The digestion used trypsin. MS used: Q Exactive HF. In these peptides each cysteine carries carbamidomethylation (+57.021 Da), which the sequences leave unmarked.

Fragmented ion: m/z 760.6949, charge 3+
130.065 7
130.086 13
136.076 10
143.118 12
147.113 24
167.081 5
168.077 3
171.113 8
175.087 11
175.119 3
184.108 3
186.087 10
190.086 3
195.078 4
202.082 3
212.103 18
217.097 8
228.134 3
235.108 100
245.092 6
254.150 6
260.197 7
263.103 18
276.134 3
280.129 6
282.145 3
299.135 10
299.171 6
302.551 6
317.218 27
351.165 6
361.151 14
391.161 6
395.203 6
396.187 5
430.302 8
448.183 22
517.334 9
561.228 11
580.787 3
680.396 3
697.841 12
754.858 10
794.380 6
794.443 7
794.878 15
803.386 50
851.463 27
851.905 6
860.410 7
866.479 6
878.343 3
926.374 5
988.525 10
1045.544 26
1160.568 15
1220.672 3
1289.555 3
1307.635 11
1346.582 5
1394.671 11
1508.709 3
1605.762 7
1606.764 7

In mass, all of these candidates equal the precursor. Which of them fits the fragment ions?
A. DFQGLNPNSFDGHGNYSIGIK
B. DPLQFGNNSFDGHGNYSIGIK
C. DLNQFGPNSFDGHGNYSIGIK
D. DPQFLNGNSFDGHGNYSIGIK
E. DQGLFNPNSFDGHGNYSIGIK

The peptide is DFQGLNPNSFDGHGNYSIGIK (A).

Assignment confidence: 0.99
Peak labels: y_1-NH3 (130.086), immonium Y (136.076), int(GL-CO) (143.118), y_1 (147.113), int(GL) (171.113), int(NP-CO) (184.108), int(QG) (186.087), int(NS) (202.082), int(NP) (212.103), int(LN) (228.134), a_2 (235.108), b_2-H2O (245.092), y_2 (260.197), b_2 (263.103), int(FQ) (276.134), int(PNS) (299.135), int(QGL) (299.171), y_3 (317.218), b_3 (391.161), y_4 (430.302), b_4 (448.183), y_5 (517.334), int(PNSFD) (561.228), y_11 2+ (580.787), y_6 (680.396), y_13 2+ (697.841), y_14 2+ (754.858), y_15-H2O 2+ (794.380), y_7 (794.443), y_15-NH3 2+ (794.878), y_15 2+ (803.386), y_8 (851.463), y_16 2+ (860.410), y_9 (988.525), y_10 (1045.544), y_11 (1160.568), y_12 (1307.635), y_13 (1394.671), y_14 (1508.709), y_15 (1605.762), y_15 M+1 (1606.764)